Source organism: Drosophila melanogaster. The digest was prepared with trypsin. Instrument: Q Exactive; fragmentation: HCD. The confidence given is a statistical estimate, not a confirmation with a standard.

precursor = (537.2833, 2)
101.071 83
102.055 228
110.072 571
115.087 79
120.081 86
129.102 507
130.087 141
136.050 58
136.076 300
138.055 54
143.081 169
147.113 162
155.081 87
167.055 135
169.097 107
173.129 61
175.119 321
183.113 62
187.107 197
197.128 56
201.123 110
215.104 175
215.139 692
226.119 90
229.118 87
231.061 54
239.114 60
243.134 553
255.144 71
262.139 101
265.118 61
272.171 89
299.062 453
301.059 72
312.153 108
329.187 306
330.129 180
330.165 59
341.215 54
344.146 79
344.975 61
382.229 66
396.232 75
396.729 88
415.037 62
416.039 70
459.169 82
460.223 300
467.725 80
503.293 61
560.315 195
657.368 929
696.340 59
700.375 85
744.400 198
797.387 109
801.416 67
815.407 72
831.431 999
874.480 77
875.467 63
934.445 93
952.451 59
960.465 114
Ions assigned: y1 +R at 175.119 | y5 at 503.293 | y6 +G at 560.315 | y7 +P at 657.368 | y7²⁺ at 329.187 | y8 +S at 744.400 | y9 +S at 831.431 | y10 +E at 960.465 | b2 +LE at 243.134 | b3 +S at 330.165 | b3-H2O at 312.153 | a2 at 215.139 | internal AA-CO at 115.087 | internal AA at 143.081 | internal PG at 155.081 | imm(E) at 102.055
Leading candidate: LESSPGSAAVR [very strong]
Monoisotopic mass: 1072.5513 Da
Error: +0.7 ppm
Explained intensity: 46%
Backbone bonds with an ion: 7 of 10
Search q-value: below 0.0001
Protein: BCL7-like (BCL7-like, O76857)
Protein positions: 60-70
Stretches of unproven order: S7-V10